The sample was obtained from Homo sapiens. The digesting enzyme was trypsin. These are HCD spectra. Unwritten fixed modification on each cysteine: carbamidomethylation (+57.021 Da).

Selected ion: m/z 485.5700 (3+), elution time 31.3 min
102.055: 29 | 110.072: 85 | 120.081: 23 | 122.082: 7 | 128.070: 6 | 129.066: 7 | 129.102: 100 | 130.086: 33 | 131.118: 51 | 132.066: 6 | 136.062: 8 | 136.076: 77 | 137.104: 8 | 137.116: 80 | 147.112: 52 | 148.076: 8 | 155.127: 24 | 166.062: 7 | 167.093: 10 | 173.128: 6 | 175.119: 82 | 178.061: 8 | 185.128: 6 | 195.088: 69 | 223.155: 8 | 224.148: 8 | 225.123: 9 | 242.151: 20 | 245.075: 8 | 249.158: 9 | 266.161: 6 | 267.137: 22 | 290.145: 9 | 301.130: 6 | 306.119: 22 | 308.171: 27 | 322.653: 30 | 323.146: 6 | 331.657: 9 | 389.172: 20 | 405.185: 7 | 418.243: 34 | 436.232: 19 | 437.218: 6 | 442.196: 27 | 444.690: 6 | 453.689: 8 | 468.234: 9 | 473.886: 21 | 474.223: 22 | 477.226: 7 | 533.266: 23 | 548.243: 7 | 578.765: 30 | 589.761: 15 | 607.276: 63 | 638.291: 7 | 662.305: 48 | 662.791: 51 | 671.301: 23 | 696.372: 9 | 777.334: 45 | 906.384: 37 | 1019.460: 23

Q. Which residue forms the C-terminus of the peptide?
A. R, that is, arginine.

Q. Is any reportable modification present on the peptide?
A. Yes, the following: deamidation on N7.

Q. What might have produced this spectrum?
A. LQGHLEN[+0.9840]EDKDR
Match confidence: near certain, 99%

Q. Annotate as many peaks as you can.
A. 110.072 (imm(H)), 175.119 (y1), 195.088 (GH internal), 607.276 (y10(2+)), 662.791 (y11-17(2+)), 662.305 (y5), 777.334 (y6), 906.384 (y7), 418.243 (y3), 578.765 (y9(2+)), 322.653 (y5-18(2+)), 102.055 (imm(E)), 308.171 (GHL internal), 671.301 (y11(2+)), 1019.460 (y8), 533.266 (y4), 267.137 (y4(2+)), 389.172 (y6(2+)), 242.151 (b2), 436.232 (b4), 167.093 (GH-28 internal), 331.657 (y5(2+)), 290.145 (y2), 225.123 (b2-17), 245.075 (EN[+0.9840] internal), 453.689 (y7(2+)), 405.185 (y10(3+)), 444.690 (y7-18(2+)), 323.146 (y5-17(2+)), 266.161 (b5-18(2+))